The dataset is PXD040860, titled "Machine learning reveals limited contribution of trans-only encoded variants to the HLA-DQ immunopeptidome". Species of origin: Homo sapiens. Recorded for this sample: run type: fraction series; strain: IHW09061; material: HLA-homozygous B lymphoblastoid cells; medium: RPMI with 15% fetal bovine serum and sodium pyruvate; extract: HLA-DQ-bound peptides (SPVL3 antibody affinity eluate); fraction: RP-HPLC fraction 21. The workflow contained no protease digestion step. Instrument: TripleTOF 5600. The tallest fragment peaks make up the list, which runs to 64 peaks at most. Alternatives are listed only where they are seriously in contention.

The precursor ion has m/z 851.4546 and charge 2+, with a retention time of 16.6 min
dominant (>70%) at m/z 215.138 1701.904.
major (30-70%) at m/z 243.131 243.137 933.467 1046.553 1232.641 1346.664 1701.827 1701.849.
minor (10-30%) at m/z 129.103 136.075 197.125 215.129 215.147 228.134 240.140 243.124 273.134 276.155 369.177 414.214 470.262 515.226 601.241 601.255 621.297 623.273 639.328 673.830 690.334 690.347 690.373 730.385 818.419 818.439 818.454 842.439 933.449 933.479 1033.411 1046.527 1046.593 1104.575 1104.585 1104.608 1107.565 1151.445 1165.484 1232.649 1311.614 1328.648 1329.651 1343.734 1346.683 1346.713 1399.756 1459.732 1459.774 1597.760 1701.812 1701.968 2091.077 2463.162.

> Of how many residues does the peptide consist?
The peptide has 14 residues.

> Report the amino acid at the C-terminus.
K, that is, lysine.

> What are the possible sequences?
EIINWLDKNQTAEK, near certain, 99%

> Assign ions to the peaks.
1701.904 (prec); 215.138 (a2); 1046.553 (y9); 243.131 (b2); 1346.664 (y11); 1232.641 (y10); 933.467 (y8); 842.439 (prec-H2O^2); 818.439 (y7); 690.347 (y6); 1329.651 (y11-NH3); 673.830 (y11^2); 470.262 (b4); 730.385 (y12^2); 1459.774 (y12); 1328.648 (y11-H2O); 414.214 (internal-INW); 129.103 (y1-H2O); 276.155 (y2); 639.328 (b5-NH3)

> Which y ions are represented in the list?
y2, y6, y7, y8, y9, y10, y11 and y12.

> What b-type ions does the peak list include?
b2 and b4.

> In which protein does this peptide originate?
Heat shock cognate 71 kDa protein (HSPA8, P11142), residues 576 to 589.

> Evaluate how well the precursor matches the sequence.
The theoretical value, m/z 851.4440, yields a relative error of +12.5 ppm.